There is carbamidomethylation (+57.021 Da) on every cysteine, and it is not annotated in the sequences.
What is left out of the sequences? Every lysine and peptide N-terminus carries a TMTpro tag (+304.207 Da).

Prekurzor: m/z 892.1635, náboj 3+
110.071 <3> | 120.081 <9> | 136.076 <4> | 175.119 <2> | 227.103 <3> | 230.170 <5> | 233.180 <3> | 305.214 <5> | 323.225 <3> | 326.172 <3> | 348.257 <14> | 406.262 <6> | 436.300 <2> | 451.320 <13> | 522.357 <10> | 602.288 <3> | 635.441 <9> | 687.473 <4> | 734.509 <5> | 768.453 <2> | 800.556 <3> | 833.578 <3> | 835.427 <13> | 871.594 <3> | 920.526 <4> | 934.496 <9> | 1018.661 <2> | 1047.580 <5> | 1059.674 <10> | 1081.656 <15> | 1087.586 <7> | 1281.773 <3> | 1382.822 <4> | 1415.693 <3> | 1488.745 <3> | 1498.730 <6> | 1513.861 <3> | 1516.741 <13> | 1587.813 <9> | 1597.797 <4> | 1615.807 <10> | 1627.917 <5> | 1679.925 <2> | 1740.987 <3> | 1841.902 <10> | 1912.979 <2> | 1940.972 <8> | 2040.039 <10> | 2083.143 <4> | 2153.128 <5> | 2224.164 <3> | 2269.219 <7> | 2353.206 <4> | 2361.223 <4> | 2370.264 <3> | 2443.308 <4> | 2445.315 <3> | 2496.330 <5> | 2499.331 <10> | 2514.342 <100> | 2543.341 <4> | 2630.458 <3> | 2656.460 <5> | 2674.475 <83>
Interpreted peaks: none
Best match: no peptide assigned
Observed mass: 2673.469 Da

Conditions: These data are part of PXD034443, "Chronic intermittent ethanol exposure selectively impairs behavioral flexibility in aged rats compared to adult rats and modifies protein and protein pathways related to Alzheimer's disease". The sample was prepared from Rattus norvegicus. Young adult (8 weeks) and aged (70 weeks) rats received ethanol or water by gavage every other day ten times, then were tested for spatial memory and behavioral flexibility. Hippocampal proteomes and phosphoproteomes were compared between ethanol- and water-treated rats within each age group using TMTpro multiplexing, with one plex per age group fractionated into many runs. Recorded for this sample: material: hippocampus; time: aged (70 weeks old at start); tmt mix: ethanol gavage and water gavage rats; fraction: 11. The digestion used trypsin. The measurements were made on Q Exactive HF.